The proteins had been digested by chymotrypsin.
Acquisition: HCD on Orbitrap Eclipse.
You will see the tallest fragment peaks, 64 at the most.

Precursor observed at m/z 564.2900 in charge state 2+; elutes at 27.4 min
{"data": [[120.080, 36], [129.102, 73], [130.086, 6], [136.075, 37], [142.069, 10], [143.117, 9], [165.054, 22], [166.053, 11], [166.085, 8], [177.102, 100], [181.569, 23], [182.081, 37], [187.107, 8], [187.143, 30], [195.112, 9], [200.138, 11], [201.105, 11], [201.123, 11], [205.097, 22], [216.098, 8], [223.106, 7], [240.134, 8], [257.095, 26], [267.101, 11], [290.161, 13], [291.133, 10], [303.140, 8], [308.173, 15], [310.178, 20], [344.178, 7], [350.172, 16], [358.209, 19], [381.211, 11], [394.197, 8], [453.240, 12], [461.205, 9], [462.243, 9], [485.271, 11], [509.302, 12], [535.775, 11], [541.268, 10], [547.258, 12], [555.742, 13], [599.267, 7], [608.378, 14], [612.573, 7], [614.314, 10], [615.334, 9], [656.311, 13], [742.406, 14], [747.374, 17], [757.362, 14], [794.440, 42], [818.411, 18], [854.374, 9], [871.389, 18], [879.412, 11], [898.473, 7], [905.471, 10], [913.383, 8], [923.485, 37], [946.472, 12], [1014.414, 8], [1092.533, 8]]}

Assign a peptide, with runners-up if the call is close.
GFEGEVKAKY
Est. probability: 0.99

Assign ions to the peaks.
  182.08 y1
  310.18 y2
  381.21 y3
  509.30 y4
  608.38 y5
  794.44 y7
  923.49 y8
  462.24 y8++
  535.78 y9++
  205.10 b2
  747.37 b7
  818.41 b8
  905.47 y8-H2O
  453.24 y8-H2O++
  177.10 a2
  200.14 int(KA)
  120.08 imm. F
  136.08 imm. Y

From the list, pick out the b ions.
b2, b7 and b8.

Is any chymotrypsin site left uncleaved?
1, on the C-terminal side of F2.